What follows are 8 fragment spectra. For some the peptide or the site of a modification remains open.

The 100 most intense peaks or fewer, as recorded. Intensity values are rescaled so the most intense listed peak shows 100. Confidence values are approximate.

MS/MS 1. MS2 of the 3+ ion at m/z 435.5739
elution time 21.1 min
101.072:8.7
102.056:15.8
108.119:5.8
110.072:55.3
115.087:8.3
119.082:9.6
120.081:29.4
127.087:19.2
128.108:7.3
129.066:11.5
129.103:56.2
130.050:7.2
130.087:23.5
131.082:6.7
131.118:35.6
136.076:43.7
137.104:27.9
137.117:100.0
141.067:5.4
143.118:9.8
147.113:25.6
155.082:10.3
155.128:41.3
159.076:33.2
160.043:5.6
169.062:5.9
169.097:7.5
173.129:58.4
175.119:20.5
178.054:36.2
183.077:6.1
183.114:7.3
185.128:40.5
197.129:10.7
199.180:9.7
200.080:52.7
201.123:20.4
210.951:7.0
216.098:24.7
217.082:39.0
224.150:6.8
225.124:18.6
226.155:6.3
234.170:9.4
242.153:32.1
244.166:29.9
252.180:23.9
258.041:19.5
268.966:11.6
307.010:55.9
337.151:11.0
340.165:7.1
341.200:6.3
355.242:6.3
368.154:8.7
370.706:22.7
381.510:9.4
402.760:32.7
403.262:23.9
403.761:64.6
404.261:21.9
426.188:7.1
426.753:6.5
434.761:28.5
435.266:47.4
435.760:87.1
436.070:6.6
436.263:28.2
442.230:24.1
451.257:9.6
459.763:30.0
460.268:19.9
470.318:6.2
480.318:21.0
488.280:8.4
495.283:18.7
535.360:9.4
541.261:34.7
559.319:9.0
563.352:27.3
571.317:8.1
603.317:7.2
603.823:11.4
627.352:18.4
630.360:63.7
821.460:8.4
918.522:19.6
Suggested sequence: VTDAPNK[+8.0142]SEISK[+8.0142] (strong)
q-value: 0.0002; Protein match: C-Jun-amino-terminal kinase-interacting protein 4 (SPAG9, O60271); Position in protein: 304-315; Order taken from the database: N6-K7, S8-E9, I10-S11
Ion assignments: y1-H2O 137.117 | a2 173.129 | y1 155.128 | y8²⁺ 459.763 | b2 201.123 | y8²⁺ M+1 460.268 | y8 918.522 | y9²⁺ 495.283 | imm. E 102.056 | y8-NH3²⁺ 451.257 | y7 821.460 | y5 571.317 | b2-H2O 183.114 | y11²⁺ 603.317 | y2-H2O 224.150 | y3 355.242

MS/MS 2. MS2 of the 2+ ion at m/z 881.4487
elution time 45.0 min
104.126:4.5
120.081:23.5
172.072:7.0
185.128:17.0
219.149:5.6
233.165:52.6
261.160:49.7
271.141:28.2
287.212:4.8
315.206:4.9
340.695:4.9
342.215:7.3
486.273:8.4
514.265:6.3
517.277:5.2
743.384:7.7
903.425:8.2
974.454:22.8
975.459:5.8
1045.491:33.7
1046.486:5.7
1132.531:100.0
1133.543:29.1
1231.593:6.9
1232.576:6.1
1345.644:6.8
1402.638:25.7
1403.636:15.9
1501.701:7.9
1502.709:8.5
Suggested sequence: IFVGNVSAAC[+57.0215]TSQELR[+10.0083] (very strong)
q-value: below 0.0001; Protein match: RNA-binding protein 14 (RBM14, Q96PK6); Position in protein: 81-96; Order taken from the database: I1-F2, T11-L15
Ion assignments: y10 1132.531 | a2 233.165 | b2 261.160 | y9 1045.491 | y10 M+1 1133.543 | internal VGN 271.141 | y13 1402.638 | imm. F 120.081 | y8 974.454 | y1 185.128 | y13 M+1 1403.636 | y14 M+1 1502.709 | y7 903.425 | y14 1501.701 | y6 743.384 | b3-H2O 342.215 | internal GN 172.072 | y11 1231.593 | y12 1345.644 | b5-NH3 514.265 | y8 M+1 975.459 | y9 M+1 1046.486

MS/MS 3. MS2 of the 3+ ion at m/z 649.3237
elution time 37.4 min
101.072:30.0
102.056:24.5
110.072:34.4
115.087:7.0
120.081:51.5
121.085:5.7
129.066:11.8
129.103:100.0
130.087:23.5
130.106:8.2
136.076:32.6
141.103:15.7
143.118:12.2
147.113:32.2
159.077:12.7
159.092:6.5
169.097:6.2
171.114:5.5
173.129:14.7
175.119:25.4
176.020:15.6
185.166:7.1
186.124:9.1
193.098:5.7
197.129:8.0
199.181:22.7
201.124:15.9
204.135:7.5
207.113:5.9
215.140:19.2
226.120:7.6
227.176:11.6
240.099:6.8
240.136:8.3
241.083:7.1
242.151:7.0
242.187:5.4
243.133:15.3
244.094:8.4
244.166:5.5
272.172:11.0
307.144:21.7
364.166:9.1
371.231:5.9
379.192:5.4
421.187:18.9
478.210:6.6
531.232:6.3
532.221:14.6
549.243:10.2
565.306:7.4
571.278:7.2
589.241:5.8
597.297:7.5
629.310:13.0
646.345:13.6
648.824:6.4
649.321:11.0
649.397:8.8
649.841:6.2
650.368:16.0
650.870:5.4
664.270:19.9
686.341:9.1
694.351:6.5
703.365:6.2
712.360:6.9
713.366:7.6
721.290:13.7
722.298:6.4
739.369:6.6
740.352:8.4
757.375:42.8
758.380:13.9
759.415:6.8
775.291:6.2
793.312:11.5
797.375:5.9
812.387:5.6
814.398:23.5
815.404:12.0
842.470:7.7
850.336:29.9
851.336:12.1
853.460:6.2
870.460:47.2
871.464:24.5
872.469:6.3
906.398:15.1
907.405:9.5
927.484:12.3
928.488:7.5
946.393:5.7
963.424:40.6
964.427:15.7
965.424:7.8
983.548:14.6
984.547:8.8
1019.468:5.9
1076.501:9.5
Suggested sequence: KLEEEQIILE[+57.0215]DQNC[+57.0215]K (weak); or KLEEEQIILED[+57.0215]QNC[+57.0215]K (very weak)
Ion assignments for the first candidate: y1-H2O 129.103 | b7 870.460 | b6 757.375 | y7 963.424 | y1 147.113 | imm. Q 101.072 | y6 850.336 | imm. E 102.056 | b7 M+1 871.464 | y1-NH3 130.087 | y2 307.144 | y5 664.270 | y3 421.187 | y7 M+1 964.427 | y4-NH3 532.221 | b8 983.548 | b6 M+1 758.380 | b5 629.310 | y6 M+1 851.336 | precursor³⁺ 649.321 | y4 549.243 | y8 1076.501 | b8 M+1 984.547 | b6-NH3 740.352 | y1-H2O M+1 130.106 | y7 M+2 965.424 | a7 842.470 | b6-H2O 739.369 | b7 M+2 872.469 | b3 371.231 | y7-NH3 946.393 | b2 242.187 | b6²⁺ 379.192

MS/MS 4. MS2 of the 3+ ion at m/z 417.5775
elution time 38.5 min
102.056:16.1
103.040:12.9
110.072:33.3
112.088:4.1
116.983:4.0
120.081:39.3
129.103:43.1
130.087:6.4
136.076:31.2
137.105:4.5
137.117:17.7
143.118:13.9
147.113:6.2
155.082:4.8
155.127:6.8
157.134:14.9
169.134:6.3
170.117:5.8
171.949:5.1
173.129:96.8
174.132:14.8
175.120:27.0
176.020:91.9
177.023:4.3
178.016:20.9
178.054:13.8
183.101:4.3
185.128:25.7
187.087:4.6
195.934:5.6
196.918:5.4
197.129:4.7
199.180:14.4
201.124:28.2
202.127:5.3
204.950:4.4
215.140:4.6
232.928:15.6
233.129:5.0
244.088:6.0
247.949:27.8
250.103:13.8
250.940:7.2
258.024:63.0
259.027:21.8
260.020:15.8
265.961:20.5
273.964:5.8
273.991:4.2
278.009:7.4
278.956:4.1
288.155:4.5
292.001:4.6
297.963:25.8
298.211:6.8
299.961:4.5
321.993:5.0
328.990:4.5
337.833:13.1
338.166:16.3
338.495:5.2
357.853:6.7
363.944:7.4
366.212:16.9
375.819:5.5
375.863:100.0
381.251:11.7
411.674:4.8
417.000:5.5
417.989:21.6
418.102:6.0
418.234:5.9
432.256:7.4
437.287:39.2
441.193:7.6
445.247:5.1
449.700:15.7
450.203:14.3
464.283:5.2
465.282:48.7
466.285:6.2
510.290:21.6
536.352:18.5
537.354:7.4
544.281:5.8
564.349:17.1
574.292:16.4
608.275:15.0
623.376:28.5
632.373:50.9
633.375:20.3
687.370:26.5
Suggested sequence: R[+10.0083]AAGVVLEM[+15.9949]IR[+10.0083] (strong)
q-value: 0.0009; Protein match: RuvB-like 2 (RUVBL2, Q9Y230); Position in protein: 54-64; Order taken from the database: R1-G4
Ion assignments: b5 465.282 | a5 437.287 | y5-CH4SO 623.376 | y5 687.370 | y1 185.128 | y4-CH4SO 510.290 | a6 536.352 | b6 564.349 | b4 366.212 | y4 574.292 | imm. E 102.056 | y3-CH4SO 381.251 | a6 M+1 537.354 | y2 298.211 | b5 M+1 466.285 | y3 445.247

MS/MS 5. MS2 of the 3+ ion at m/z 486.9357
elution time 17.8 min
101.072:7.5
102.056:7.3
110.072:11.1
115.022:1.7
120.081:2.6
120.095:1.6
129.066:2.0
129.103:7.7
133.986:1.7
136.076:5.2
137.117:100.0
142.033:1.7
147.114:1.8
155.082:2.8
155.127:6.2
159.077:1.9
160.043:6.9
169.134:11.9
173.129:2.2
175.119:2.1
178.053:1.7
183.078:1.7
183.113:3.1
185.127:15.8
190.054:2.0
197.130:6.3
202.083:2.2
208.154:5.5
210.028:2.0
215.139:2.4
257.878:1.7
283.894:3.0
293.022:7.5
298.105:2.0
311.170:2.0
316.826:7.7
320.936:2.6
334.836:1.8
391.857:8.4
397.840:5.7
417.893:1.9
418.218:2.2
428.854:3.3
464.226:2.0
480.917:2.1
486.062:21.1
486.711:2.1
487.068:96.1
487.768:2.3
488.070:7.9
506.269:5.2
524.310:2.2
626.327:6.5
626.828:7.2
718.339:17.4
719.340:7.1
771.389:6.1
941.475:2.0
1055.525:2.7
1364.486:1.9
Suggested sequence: AK[+8.0142]PVNSK[+8.0142]PDSAYR[+10.0083] (very strong)
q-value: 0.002; Protein match: Fatty acid CoA ligase Acsl3 (ACSL3, O95573); Position in protein: 57-69; Order taken from the database: A1-K2, P3-V4, S6-K7, P8-Y12
Ion assignments: y6 718.339 | y1 185.127 | y11²⁺ M+1 626.828 | y6 M+1 719.340 | y11²⁺ 626.327 | b2 208.154 | imm. Y 136.076 | y9 1055.525 | y8 941.475

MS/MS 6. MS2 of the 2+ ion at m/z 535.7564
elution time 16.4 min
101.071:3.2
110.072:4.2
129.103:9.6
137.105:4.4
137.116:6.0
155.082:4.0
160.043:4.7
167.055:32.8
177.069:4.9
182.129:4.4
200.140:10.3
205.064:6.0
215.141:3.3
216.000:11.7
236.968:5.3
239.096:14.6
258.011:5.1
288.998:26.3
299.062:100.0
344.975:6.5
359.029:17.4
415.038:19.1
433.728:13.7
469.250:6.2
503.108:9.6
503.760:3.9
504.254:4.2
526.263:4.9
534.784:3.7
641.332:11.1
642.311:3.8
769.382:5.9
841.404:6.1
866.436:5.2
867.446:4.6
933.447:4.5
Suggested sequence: M[+15.9949]GPGATAGGAEK[+8.0142] (moderate)
Ion assignments: y10²⁺ 433.728 | y7 641.332 | y5 469.250 | y1-H2O 137.116 | b2 205.064 | y9 769.382 | y10 866.436 | a2 177.069 | y10 M+1 867.446

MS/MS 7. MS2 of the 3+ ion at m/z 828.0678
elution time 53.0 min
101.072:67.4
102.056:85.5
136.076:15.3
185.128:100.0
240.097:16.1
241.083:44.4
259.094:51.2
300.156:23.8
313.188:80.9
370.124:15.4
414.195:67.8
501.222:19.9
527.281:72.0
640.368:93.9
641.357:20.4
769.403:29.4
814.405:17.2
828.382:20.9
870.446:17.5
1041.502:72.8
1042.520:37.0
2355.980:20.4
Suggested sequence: IAQLEEELEEEQGNTELINDR[+10.0083] (strong)
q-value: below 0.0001; Protein match: Myosin-9 (MYH9, P35579); Position in protein: 1731-1751; Order taken from the database: I1-A2, L4-Q12, G13-N14, D20-R21
Ion assignments: b2 185.128 | y5 640.368 | imm. E 102.056 | b3 313.188 | y9 1041.502 | y4 527.281 | y3 414.195 | imm. Q 101.072 | internal EE 259.094 | internal EE-H2O 241.083 | y6 769.403 | y2 300.156 | y7 870.446

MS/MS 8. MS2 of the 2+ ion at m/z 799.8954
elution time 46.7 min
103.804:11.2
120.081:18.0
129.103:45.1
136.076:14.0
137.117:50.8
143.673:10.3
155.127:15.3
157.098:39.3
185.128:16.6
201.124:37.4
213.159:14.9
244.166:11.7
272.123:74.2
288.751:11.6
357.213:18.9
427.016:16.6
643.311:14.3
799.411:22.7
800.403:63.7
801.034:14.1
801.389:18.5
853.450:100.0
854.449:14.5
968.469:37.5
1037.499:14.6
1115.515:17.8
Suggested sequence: GVDIVM[+15.9949]DPLGGSDTAK[+8.0142] (strong)
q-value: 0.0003; Protein match: Synaptic vesicle membrane protein VAT-1 homolog (VAT1, Q99536); Position in protein: 256-271; Order taken from the database: G1-V2, I4-V5, P8-L9, G10-A15
Ion assignments: y9 853.450 | b3 272.123 | y1-H2O 137.117 | a2 129.103 | b2 157.098 | y10 968.469 | y11 1115.515 | y1 155.127 | internal IV 213.159 | y9 M+1 854.449 | y7 643.311

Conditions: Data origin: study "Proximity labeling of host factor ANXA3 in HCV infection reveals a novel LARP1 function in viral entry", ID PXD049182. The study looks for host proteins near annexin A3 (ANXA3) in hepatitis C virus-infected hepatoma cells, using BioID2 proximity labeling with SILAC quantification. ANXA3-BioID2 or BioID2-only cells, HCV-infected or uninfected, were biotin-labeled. Recorded for this sample: organism: Homo sapiens; hepatitis C virus; strain: Huh7.5; material: cell lysate streptavidin pull-down; extract: biotinylated proteins, streptavidin enrichment, in-gel trypsin digest. The digestion used trypsin. Instrument = Q Exactive; fragmentation = HCD.